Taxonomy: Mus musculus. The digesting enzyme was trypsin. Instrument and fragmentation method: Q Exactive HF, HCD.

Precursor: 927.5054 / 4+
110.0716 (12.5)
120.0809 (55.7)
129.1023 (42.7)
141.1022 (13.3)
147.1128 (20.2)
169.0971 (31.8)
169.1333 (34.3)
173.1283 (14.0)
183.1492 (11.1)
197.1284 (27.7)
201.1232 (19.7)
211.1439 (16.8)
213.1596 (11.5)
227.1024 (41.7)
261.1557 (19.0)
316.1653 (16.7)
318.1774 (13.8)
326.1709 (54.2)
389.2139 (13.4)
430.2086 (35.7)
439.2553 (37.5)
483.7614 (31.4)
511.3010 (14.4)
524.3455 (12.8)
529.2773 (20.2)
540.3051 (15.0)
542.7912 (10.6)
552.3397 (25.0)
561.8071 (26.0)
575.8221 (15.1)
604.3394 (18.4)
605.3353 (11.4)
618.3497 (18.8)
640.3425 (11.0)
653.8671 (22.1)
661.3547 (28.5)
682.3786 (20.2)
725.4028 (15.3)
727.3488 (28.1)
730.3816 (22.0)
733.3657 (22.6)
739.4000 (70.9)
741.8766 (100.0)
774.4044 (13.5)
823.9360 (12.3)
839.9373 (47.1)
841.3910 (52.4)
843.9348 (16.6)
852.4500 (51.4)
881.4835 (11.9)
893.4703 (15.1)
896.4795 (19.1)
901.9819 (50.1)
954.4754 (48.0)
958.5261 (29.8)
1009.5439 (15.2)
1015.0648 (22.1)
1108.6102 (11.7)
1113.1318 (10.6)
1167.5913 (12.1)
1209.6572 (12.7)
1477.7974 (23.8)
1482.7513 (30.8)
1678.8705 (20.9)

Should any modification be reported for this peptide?
None.

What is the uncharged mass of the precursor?
Mass (neutral) 3705.992 Da, computed as (m/z − 1.00728) × 4.

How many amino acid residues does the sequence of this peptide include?
A total of 36 residues.

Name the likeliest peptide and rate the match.
GVPLYRHIADLAGNPEVILPVPAFNVINGGSHAGNK
Est. probability: 0.99

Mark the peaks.
- 147.1128: y(1)
- 261.1557: y(2)
- 318.1774: y(3)
- 389.2139: y(4)
- 727.3488: y(8)
- 841.3910: y(9)
- 954.4754: y(10)
- 1167.5913: y(12)
- 1482.7513: y(15)
- 741.8766: y(15)(2+)
- 1678.8705: y(17)
- 839.9373: y(17)(2+)
- 896.4795: y(18)(2+)
- 561.8071: b(10)(2+)
- 618.3497: b(11)(2+)
- 653.8671: b(12)(2+)
- 682.3786: b(13)(2+)
- 1477.7974: b(14)
- 739.4000: b(14)(2+)
- 852.4500: b(16)(2+)
- 901.9819: b(17)(2+)
- 958.5261: b(18)(2+)
- 1015.0648: b(19)(2+)
- 1113.1318: b(21)(2+)
- 733.3657: y(15)-NH3(2+)
- 843.9348: b(16)-NH3(2+)
- 893.4703: b(17)-NH3(2+)
- 129.1023: a(2)
- 141.1022: int(PA-CO)
- 169.0971: int(PA)
- 169.1333: int(VP-CO)
- 183.1492: int(PL-CO)
- 197.1284: int(VP)
- 211.1439: int(PL)
- 213.1596: int(VI)
- 227.1024: int(PE)
- 316.1653: int(PAF)
- 326.1709: int(PEV)
- 430.2086: int(PAFN)
- 439.2553: int(PEVI)
- 529.2773: int(PAFNV)
- 552.3397: int(PEVIL)
- 110.0716: imm(H)
- 120.0809: imm(F)

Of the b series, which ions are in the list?
b10, b11, b12, b13, b14, b16, b17, b18, b19 and b21.

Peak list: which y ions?
y1, y2, y3, y4, y8, y9, y10, y12, y15, y17 and y18.